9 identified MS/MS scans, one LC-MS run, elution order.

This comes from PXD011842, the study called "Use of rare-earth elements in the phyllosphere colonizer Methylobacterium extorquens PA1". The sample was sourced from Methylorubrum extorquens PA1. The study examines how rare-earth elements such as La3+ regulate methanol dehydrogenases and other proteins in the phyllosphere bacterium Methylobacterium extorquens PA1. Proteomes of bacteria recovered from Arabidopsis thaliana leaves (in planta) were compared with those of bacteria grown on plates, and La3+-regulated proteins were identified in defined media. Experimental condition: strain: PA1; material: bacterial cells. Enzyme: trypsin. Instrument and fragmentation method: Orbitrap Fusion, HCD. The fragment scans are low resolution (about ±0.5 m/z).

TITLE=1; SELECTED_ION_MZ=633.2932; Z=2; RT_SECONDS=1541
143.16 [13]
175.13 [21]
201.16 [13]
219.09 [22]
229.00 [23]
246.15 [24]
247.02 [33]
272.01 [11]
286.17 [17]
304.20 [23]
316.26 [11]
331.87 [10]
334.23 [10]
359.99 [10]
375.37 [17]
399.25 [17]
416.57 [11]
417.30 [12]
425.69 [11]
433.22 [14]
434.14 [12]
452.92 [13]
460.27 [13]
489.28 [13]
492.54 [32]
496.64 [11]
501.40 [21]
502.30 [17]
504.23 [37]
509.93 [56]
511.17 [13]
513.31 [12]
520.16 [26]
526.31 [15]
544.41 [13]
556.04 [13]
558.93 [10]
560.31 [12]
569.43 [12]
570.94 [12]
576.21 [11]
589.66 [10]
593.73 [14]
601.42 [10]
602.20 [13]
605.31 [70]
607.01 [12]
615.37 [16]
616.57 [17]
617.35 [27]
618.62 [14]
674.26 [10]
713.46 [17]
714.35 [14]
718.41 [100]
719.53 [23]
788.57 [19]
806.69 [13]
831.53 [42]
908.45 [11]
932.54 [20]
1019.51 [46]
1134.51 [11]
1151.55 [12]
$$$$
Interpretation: MDSTLTQNAER (0.99)
Fragment ions: 175.13 [y1], 304.20 [y2], 375.37 [y3], 489.28 [y4], 617.35 [y5], 718.41 [y6], 831.53 [y7], 932.54 [y8], 1019.51 [y9], 1134.51 [y10], 247.02 [b2], 334.23 [b3], 286.17 [y2-H2O], 219.09 [a2], 719.53 [y6 13C]

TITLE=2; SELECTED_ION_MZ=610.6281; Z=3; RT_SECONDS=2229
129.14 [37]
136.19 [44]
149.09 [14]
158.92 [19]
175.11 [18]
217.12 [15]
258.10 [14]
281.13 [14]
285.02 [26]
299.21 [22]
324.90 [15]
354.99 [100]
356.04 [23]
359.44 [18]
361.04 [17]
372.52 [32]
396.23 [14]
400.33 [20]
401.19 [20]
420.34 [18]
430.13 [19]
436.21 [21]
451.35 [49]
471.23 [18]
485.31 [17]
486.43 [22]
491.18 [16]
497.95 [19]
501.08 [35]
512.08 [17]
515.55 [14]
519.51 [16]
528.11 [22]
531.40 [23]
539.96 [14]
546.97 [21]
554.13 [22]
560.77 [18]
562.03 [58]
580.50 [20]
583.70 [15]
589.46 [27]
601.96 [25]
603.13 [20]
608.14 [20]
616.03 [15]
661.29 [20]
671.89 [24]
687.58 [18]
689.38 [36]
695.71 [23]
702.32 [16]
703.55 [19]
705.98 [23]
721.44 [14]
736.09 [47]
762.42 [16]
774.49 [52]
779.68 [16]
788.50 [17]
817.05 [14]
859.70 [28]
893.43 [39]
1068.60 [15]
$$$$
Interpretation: REEM(ox)VTMYSWTRPK (0.99)
Fragment ions: 400.33 [y3], 501.08 [y4], 774.49 [y6], 1068.60 [y8], 661.29 [b5], 762.42 [b6], 893.43 [b7], 129.14 [a1], 258.10 [a2], 562.03 [b4 or b13+++], 136.19 [imm. Y], 158.92 [imm. W]

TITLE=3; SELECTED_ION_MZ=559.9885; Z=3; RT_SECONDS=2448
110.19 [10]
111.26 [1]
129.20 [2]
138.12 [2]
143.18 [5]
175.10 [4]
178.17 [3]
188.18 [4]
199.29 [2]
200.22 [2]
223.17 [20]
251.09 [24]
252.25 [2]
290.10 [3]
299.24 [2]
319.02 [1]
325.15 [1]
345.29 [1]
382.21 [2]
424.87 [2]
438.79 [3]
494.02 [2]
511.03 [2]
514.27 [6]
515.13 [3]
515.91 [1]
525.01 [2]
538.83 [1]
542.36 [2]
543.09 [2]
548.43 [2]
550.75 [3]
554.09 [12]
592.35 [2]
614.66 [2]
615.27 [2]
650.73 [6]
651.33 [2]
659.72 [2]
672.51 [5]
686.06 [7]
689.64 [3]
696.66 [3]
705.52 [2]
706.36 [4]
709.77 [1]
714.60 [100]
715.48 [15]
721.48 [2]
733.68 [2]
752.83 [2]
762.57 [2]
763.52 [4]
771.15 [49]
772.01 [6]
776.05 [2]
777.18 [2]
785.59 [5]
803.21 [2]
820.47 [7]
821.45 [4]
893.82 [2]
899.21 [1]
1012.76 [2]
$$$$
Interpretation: HLGAAQANLLSGTLRR (0.99)
Fragment ions: 175.10 [y1], 689.64 [y6], 650.73 [y12++], 686.06 [y13++], 714.60 [y14++], 771.15 [y15++], 251.09 [b2], 763.52 [b8], 382.21 [b8++], 438.79 [b9++], 672.51 [y6-NH3], 785.59 [y7-NH3], 223.17 [a2], 554.09 [prec-H2O+++], 110.19 [imm. H]

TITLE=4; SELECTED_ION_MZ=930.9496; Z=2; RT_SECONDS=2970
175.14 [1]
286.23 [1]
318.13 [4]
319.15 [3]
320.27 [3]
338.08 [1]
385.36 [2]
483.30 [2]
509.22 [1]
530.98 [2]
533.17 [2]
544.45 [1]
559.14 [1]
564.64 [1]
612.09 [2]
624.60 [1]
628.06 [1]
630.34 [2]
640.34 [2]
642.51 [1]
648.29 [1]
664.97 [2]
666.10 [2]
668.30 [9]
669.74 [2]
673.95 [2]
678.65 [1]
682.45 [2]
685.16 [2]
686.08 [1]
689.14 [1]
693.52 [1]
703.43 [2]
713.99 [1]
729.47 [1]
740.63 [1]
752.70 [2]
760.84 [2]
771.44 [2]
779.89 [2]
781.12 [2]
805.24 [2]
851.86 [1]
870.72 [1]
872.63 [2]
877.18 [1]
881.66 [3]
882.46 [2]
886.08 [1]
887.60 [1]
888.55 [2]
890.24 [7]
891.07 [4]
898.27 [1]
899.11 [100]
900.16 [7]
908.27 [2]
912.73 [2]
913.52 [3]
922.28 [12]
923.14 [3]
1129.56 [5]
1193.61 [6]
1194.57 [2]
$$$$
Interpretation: RLEAM(ox)SFGVADYAASTR (0.90)
Fragment ions: 668.30 [y6], 1193.61 [b11], 890.24 [b8-H2O], 922.28 [prec-H2O++], 891.07 [b8-H2O 13C], 1194.57 [b11 13C]

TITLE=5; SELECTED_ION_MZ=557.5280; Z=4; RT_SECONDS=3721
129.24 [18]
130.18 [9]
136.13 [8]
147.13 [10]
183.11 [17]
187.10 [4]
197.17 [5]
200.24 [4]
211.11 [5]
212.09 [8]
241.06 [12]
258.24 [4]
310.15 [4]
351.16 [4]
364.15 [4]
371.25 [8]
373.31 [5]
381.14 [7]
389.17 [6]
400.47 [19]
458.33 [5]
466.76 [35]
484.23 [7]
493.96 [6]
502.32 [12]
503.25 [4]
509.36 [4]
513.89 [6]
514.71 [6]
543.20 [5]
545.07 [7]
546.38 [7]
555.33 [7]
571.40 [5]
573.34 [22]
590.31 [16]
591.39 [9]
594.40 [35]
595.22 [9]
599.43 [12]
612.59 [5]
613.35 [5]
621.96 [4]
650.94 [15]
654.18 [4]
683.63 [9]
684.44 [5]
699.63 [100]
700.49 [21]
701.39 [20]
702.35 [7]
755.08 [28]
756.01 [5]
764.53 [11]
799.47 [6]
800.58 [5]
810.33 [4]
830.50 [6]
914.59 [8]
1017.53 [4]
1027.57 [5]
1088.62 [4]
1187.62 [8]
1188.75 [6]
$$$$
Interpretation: KMLEAQEPLC(cam)LDFRDAYK (0.99)
Fragment ions: 147.13 [y1], 310.15 [y2], 381.14 [y3], 799.47 [y6], 400.47 [y6++], 914.59 [y7], 1027.57 [y8], 1187.62 [y9], 594.40 [y9++], 650.94 [y10++], 699.63 [y11++], 466.76 [y11+++], 373.31 [b3], 502.32 [b4], 573.34 [b5], 830.50 [b7], 129.24 [y1-H2O], 755.08 [y12-H2O++], 484.23 [b4-H2O], 555.33 [b5-H2O], 136.13 [imm. Y], 503.25 [b4 13C], 1188.75 [y9 13C]

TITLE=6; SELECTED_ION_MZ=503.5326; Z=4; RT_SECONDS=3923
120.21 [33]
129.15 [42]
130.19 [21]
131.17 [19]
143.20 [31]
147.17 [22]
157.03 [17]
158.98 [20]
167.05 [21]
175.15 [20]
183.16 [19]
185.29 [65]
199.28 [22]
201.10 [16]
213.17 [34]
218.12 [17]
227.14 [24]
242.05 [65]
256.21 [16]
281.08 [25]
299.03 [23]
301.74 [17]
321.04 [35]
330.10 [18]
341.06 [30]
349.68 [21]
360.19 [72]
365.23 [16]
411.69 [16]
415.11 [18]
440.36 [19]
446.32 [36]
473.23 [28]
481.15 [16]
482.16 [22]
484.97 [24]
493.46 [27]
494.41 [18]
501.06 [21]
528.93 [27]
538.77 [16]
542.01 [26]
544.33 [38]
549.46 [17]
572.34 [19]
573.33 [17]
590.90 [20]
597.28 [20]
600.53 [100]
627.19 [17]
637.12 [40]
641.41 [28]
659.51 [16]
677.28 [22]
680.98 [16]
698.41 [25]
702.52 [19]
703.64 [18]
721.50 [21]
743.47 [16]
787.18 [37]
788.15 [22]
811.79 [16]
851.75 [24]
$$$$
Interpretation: LQVPAGAANPSPPIGPALGQR (0.99)
Fragment ions: 175.15 [y1], 360.19 [y3], 473.23 [y4], 544.33 [y5], 641.41 [y6], 698.41 [y7], 349.68 [y7++], 787.18 [y17++], 242.05 [b2]

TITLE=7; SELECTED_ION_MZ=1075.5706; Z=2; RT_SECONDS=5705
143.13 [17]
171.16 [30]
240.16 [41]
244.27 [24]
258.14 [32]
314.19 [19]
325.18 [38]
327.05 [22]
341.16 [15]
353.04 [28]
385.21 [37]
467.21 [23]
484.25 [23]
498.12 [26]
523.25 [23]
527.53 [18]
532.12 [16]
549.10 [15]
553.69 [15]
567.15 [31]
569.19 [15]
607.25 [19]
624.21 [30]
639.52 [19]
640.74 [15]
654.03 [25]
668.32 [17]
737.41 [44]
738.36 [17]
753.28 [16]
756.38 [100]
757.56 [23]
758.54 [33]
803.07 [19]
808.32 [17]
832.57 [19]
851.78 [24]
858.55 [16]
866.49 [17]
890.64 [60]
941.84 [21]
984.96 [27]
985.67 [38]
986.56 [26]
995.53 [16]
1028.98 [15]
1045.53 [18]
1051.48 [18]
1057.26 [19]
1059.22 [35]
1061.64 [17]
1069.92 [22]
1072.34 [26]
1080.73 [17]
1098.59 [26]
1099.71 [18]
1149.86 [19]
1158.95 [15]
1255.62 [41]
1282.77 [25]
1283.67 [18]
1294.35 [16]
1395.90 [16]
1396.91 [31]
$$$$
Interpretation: GISLPESALALLNDPANETPK (0.90)
Fragment ions: 244.27 [y2], 756.38 [y7], 985.67 [y9], 1098.59 [y10], 1282.77 [y12], 1395.90 [y13], 890.64 [y17++], 171.16 [b2], 258.14 [b3], 240.16 [b3-H2O], 737.41 [b8-H2O], 143.13 [a2], 738.36 [b8-H2O 13C], 757.56 [y7 13C], 986.56 [y9 13C], 1099.71 [y10 13C], 1283.67 [y12 13C]

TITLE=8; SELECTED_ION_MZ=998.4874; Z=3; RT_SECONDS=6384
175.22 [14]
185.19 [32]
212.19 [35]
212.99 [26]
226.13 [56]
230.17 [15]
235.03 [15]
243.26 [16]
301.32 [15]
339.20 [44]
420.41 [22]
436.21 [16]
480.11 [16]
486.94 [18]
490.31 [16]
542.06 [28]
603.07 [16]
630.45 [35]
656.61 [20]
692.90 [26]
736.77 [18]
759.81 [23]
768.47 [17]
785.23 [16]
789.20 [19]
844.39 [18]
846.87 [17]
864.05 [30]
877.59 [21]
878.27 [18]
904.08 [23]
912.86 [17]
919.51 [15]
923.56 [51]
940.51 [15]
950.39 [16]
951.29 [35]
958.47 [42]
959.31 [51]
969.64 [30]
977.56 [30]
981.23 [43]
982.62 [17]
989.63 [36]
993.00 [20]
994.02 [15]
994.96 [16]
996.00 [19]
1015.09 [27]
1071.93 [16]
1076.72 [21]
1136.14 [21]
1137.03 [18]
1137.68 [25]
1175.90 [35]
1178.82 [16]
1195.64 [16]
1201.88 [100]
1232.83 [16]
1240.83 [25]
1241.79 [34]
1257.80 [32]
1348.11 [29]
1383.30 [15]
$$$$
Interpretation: GTAAYQMELLAASVFEHALLSEGNGNGSR (0.90)
Fragment ions: 175.22 [y1], 490.31 [y5], 877.59 [y9], 656.61 [y13++], 958.47 [y19++], 1015.09 [y20++], 1071.93 [y21++], 1136.14 [y22++], 1201.88 [y23++], 230.17 [b3], 1195.64 [b23++], 212.19 [b3-H2O], 768.47 [b15-H2O++], 436.21 [a5], 844.39 [y16++ or y24+++]

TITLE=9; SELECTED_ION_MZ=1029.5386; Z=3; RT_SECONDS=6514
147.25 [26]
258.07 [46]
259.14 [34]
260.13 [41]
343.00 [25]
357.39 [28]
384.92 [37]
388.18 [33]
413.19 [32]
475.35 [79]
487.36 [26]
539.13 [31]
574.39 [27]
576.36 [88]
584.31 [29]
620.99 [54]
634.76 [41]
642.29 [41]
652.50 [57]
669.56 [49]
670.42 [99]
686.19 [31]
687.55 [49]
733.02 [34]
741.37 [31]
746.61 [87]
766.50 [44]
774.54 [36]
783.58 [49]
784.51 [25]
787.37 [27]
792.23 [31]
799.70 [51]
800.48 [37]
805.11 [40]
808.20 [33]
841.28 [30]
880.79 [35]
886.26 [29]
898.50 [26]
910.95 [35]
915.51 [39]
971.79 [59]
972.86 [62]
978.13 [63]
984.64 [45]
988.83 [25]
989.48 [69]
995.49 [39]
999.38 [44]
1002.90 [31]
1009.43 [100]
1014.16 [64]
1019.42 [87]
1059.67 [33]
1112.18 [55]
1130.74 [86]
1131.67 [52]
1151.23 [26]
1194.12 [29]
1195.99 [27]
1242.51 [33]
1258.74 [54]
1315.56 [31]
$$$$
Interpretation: SGDLNSLLDSISNGIQTIQAANQGITSIQK (0.99)
Fragment ions: 147.25 [y1], 388.18 [y3], 475.35 [y4], 576.36 [y5], 746.61 [y7], 988.83 [y9], 1059.67 [y10], 1130.74 [y11], 1258.74 [y12], 886.26 [y17++], 260.13 [b3], 487.36 [b5], 574.39 [b6], 687.55 [b7], 808.20 [b16++], 898.50 [b9-NH3], 1131.67 [y11 13C]